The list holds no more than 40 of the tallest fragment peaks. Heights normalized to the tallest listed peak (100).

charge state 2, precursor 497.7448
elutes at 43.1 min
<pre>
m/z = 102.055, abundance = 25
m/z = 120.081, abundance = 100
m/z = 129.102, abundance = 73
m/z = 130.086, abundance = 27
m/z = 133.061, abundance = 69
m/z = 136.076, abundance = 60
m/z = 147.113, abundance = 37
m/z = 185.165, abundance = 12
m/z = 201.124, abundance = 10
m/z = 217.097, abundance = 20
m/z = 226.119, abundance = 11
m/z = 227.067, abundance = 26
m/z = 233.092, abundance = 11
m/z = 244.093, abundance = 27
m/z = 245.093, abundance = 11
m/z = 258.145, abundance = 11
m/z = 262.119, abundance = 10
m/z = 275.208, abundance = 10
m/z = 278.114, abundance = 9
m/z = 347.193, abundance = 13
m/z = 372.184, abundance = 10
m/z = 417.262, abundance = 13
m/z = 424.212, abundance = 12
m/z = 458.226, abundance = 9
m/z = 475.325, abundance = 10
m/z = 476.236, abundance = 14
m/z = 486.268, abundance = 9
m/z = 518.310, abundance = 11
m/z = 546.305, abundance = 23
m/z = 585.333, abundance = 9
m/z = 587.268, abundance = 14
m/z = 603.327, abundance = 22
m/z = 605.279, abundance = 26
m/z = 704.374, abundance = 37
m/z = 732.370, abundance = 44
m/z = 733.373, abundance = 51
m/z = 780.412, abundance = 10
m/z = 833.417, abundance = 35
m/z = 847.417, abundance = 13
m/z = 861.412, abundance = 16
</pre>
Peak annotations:
y1: 147.113
y3: 347.193
y4: 476.236
y5: 605.279
y6: 733.373
y7: 847.417
y7++: 424.212
b2: 262.119
y1-H2O: 129.102
y1-NH3: 130.086
y2-H2O: 258.145
y4-H2O: 458.226
y5-H2O: 587.268
b2-NH3: 245.093
E immonium: 102.055
F immonium: 120.081
Ranking: {"FNKEEAEK": 0.99}
Modified residues: none | Molecular formula: C43H67N11O16 | Theoretical neutral mass: 993.4767 Da | Error: -1.7 ppm | Backbone bonds with an ion: 6 of 7 | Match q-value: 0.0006 | Source protein: Nucleotide sugar dehydrogenase (wbtE, D5RFH2) | Position in protein: 418-425 | Species: Fusobacterium nucleatum | Cleavage: one end was not made by the enzyme | Residues whose order the peaks leave open: A6-E7

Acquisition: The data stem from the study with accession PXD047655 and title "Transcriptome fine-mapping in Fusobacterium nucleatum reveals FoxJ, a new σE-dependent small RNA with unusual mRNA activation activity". The sample under study is from Fusobacterium nucleatum subsp. nucleatum ATCC 23726. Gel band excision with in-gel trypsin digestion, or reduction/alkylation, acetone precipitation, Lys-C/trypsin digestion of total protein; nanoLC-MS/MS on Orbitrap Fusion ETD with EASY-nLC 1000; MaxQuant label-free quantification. Sample conditions: strain: ATCC 23726; material: cells; genome: NZ_CP028109.1. Proteolysis: trypsin. Fragment spectra were generated by HCD and measured on Orbitrap Fusion.